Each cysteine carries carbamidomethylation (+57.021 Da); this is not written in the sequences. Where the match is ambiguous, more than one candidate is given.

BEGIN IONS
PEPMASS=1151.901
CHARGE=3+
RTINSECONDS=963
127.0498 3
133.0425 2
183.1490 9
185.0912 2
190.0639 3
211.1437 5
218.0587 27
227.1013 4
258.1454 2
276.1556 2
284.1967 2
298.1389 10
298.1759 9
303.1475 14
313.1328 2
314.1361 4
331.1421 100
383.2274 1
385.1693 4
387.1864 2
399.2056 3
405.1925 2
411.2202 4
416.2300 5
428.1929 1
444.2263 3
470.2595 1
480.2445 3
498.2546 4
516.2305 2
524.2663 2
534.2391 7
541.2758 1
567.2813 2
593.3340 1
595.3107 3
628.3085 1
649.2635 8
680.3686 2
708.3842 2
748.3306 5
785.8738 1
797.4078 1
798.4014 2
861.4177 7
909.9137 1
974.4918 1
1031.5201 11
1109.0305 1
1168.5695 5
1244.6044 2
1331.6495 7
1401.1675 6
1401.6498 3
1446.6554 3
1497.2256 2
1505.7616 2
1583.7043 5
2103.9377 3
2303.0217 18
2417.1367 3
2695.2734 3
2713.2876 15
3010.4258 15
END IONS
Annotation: a1 at 133.0425, int. LP-28 at 183.1490, int. SP at 185.0912, a2 at 190.0639, int. LP at 211.1437, b2 at 218.0587, int. PE at 227.1013, y2-18 at 258.1454, y2 at 276.1556, int. GLL at 284.1967, int. PEA at 298.1389, int. PIS at 298.1759, a3 at 303.1475, b3-18 at 313.1328, b3 at 331.1421, int. SPEA at 385.1693, y3-18 at 387.1864, y3 at 405.1925, int. PEAL at 411.2202, a4 at 416.2300, b4 at 444.2263, int. PEALS at 498.2546, y4-18 at 516.2305, int. PISPE at 524.2663, y4 at 534.2391, b5 at 541.2758, y5 at 649.2635, y6 at 748.3306, y7 at 861.4177, y8 at 974.4918, y9 at 1031.5201, y10 at 1168.5695, y11 at 1331.6495, y12 at 1446.6554, y27-17(2+) at 1497.2256, y13 at 1583.7043, y24-18 at 2695.2734, y24 at 2713.2876, y27 at 3010.4258
Top candidate: CGLLPISPEALSLGEVAYHDYHGILVDEEEK
How sure: 0.98
Other candidates: none
Modifications: only the fixed ones
Calculated mass: 3452.6810 Da
Matched intensity: 81%
Bond coverage: 17 of 30
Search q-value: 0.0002
Stretches of unproven order: C1-G2, I6-S7, P8-Y18, E30-K31

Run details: Proteins were subjected to digestion with trypsin. The instrument used was Orbitrap Fusion Lumos.